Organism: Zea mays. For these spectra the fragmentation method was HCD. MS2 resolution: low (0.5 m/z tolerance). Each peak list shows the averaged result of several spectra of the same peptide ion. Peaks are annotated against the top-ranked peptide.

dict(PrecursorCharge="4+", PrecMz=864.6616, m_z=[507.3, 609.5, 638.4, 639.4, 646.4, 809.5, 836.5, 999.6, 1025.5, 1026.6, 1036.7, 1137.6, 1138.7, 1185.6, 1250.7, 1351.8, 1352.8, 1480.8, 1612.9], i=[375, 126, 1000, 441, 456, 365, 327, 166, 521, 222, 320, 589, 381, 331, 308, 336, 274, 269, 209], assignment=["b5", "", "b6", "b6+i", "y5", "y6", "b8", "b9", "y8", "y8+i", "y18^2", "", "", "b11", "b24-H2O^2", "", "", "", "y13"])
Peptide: LAHGQMPTYDAQASSATLMETLLSQ[Deamidated]YSFHQK (confidence 45%); alternatively LAHGQMPTYDAQASSATLMETLLSQYSFHQ[Deamidated]K (confidence 30%); alternatively LAHGQMPTYDAQ[Deamidated]ASSATLMETLLSQYSFHQK (confidence 10%)